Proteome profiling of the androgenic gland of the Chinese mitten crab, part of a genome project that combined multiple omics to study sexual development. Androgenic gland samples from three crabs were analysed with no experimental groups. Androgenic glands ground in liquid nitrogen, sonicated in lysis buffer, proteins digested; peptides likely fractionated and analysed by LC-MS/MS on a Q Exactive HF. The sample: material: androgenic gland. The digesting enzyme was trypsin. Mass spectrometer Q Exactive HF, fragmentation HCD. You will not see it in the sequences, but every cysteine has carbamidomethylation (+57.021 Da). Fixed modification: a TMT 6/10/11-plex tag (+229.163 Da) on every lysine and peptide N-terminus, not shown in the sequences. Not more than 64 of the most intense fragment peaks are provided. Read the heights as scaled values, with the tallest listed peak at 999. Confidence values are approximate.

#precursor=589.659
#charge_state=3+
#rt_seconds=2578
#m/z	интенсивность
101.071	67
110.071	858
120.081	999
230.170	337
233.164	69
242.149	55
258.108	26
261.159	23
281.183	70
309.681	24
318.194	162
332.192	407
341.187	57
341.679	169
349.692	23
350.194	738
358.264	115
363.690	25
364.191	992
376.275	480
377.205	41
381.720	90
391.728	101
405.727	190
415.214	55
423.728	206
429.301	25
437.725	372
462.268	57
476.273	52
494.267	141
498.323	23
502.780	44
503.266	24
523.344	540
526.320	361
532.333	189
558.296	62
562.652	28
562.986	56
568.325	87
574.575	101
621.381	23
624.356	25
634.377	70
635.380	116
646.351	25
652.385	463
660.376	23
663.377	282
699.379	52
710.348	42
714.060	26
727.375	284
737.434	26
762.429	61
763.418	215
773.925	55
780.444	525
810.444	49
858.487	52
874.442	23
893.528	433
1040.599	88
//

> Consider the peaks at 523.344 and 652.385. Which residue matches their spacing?
A difference of 129.041 is observed; it matches glutamate (E), residue mass 129.043.

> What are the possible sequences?
M[Oxidation]VNHFLQEFK (99%)

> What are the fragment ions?
101.071 Q immonium, 110.071 H immonium, 120.081 F immonium, 230.170 cleaved tag, 233.164 internal FL-CO, 242.149 internal LQ, 258.108 internal QE, 261.159 internal FL, 358.264 y1-H2O, 364.191 b4^2, 376.275 y1, 377.205 b1, 381.720 y4-H2O^2, 437.725 b5^2, 476.273 b2, 494.267 b6^2, 523.344 y2, 526.320 b3-CH4SO, 558.296 b7^2, 568.325 precursor-CH4SO^3, 634.377 y3-H2O, 646.351 y8^2, 652.385 y3, 663.377 b4-CH4SO, 699.379 a4, 710.348 b4-NH3, 727.375 b4, 762.429 y4-H2O, 763.418 y4-NH3, 780.444 y4, 810.444 b5-CH4SO, 874.442 b5, 893.528 y5, 1040.599 y6